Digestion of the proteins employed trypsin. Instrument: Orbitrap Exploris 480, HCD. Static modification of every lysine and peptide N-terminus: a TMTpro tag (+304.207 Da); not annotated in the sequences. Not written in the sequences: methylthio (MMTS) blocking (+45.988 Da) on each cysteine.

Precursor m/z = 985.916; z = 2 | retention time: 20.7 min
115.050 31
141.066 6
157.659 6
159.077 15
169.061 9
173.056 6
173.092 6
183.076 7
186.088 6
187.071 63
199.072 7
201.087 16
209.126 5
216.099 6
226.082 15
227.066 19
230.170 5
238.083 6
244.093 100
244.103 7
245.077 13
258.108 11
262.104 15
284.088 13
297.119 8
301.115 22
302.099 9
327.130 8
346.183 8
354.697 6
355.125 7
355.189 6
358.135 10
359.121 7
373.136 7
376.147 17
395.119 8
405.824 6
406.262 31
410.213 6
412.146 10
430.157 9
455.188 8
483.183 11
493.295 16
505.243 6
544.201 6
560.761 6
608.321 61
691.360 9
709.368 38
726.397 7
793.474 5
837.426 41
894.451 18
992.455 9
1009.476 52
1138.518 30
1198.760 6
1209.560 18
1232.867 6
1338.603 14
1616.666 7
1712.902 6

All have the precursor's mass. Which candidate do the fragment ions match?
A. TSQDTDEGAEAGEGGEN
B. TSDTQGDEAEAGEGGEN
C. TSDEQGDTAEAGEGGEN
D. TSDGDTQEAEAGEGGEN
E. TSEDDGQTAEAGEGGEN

Pick B, TSDTQGDEAEAGEGGEN. Count of matched b and y ions: 8 for A, 12 for B, 8 for C, 9 for D and 7 for E.

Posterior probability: 99%
Labelled peaks:
y2: 262.104
y4: 376.147
b1: 406.262
b2: 493.295
b3: 608.321
b4: 709.368
b5: 837.426
b6: 894.451
b7: 1009.476
b8: 1138.518
b9: 1209.560
b10: 1338.603
y1-H2O: 115.050
y2-H2O: 244.093
y2-NH3: 245.077
y3-H2O: 301.115
y3-NH3: 302.099
y4-H2O: 358.135
y4-NH3: 359.121
y6-H2O: 544.201
b4-H2O: 691.360
b7-NH3: 992.455
internal GE-CO: 159.077
internal GE-H2O: 169.061
internal GD: 173.056
internal EA-CO: 173.092
internal EA-H2O: 183.076
internal QG: 186.088
internal GE: 187.071
internal EA: 201.087
internal EAG: 258.108
internal GDEA: 373.136
internal QGDE: 430.157